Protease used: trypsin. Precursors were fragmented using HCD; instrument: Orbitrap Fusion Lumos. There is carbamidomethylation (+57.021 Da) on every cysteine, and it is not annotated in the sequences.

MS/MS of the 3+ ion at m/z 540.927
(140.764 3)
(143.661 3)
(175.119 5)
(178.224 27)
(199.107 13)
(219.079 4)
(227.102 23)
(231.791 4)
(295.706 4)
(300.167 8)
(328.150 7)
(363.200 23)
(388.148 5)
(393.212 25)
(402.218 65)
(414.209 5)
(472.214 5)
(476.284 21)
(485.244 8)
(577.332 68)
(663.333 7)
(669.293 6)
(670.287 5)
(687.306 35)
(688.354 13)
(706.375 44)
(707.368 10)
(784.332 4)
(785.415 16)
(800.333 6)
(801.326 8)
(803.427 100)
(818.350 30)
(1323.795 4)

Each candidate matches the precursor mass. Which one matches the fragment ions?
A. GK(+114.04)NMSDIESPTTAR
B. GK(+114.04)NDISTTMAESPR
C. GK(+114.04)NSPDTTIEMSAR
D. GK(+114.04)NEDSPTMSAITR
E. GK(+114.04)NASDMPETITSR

Final answer: E, GK(+114.04)NASDMPETITSR.

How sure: 99%
Peak annotations:
175.119,y1
363.200,y3
476.284,y4
577.332,y5
706.375,y6
803.427,y7
402.218,y7^2+
300.167,b2
414.209,b3
485.244,b4
687.306,b6
818.350,b7
785.415,y7-H2O
393.212,y7-H2O^2+
669.293,b6-H2O
670.287,b6-NH3
800.333,b7-H2O
801.326,b7-NH3
199.107,internal-PE-CO
227.102,internal-PE
328.150,internal-PET
388.148,internal-NASD